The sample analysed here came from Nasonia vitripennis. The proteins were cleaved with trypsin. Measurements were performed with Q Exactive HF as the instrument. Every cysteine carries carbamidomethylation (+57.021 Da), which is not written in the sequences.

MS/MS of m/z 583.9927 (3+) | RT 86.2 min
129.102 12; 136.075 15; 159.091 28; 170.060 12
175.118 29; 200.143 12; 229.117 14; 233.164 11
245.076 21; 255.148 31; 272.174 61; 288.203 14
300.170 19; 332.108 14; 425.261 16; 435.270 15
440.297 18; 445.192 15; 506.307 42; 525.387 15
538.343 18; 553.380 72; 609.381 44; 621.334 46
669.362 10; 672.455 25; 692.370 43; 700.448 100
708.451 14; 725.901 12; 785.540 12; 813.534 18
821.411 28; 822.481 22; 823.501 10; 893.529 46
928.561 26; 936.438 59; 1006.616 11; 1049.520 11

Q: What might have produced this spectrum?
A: WLLSDEIANVALHLR - 0.99

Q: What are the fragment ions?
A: a2 272.174; y8 893.529; y5 609.381; y1 175.118; Imm-W 159.091; y7 822.481; b2 300.170; y4 538.343; y3 425.261; int(LSDE) 445.192; y2 288.203; y6 708.451; int(SDE) 332.108; y13(2+) 725.901; y9 1006.616; y12(2+) 669.362
Another precursor seems to contribute: RGLLLFIDEADAFLR, charge 3, m/z 583.66; its peaks: y3 435.270; b4 440.297; y4 506.307; b5 553.380; y5 621.334; y6 692.370; b6 700.448; b7 813.534; y7 821.411; b8 928.561; y8 936.438; y9 1049.520